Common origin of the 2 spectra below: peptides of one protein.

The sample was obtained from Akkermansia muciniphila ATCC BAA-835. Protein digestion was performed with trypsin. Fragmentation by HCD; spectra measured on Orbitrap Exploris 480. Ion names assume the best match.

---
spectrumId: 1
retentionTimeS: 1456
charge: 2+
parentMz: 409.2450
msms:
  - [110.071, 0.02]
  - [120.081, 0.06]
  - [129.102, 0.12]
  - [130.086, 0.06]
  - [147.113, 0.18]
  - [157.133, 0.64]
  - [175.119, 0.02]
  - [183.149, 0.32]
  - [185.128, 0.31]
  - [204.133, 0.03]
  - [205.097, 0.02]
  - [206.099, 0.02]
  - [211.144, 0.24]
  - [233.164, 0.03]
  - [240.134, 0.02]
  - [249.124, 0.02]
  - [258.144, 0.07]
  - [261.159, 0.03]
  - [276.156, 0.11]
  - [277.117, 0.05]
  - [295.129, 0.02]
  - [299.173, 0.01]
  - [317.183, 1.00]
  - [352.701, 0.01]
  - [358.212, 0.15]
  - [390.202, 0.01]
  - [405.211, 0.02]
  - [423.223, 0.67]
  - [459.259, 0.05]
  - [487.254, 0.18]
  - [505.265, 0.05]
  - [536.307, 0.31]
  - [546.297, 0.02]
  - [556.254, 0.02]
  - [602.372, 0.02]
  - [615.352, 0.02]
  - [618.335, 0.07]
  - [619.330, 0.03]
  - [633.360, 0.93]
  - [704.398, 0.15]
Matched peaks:
ion	m/z
y1	147.113
y2	276.156
y3	423.223
y4	536.307
y5	633.360
y5(2+)	317.183
y6	704.398
y6(2+)	352.701
b2	185.128
y1-H2O	129.102
y1-NH3	130.086
y2-H2O	258.144
y3-H2O	405.211
y5-H2O	615.352
a2	157.133
PI-CO internal	183.149
PI internal	211.144
IF-CO internal	233.164
FE-CO internal	249.124
IF internal	261.159
FE internal	277.117
PIF internal	358.212
IFE internal	390.202
PIFE internal	487.254
imm(F)	120.081
Rank 1: LAPIFEK, 99%

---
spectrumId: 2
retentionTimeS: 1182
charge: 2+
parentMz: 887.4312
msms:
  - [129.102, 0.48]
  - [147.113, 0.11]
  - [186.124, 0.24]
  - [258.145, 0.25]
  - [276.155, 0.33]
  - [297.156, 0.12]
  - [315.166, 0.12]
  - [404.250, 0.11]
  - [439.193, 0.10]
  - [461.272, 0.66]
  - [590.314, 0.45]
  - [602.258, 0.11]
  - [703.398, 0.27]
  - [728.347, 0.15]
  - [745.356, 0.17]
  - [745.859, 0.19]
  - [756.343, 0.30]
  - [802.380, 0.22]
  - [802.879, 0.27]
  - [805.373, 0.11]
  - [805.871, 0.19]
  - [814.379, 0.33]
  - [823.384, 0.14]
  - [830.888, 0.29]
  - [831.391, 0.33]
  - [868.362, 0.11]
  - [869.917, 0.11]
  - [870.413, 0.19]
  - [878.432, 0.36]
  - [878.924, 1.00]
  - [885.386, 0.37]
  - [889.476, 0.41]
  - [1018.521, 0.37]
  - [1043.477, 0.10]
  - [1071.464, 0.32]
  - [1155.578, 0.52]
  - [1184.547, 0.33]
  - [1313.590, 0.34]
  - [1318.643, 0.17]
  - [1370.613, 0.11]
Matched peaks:
ion	m/z
y1	147.113
y2	276.155
y3	404.250
y4	461.272
y5	590.314
y6	703.398
y7	889.476
y8	1018.521
y9	1155.578
y10	1318.643
y12(2+)	745.356
y13(2+)	802.380
y14(2+)	830.888
b7	756.343
b8	885.386
b9	1071.464
b10	1184.547
b11	1313.590
b12	1370.613
b14(2+)	814.379
y1-H2O	129.102
y2-H2O	258.145
b5-NH3	439.193
b6-NH3	602.258
b8-NH3	868.362
b14-H2O(2+)	805.373
b14-NH3(2+)	805.871
a7	728.347
precursor-H2O(2+)	878.432
precursor-NH3(2+)	878.924
GK internal	186.124
EGK-H2O internal	297.156
EGK internal	315.166
y12(2+) M+1	745.859
y13(2+) M+1	802.879
y14(2+) M+1	831.391
Rank 1: LGNGNYHEWIEGKEK, 99%

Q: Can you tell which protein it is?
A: Glycosyl hydrolase family 109 protein 1 (Amuc_0017, B2UL75).

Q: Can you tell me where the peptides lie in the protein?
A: LGNGNYHEWIEGKEK (372-386), LAPIFEK (387-393).

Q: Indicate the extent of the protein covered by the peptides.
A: That is 22 of 481 residues, so 5%.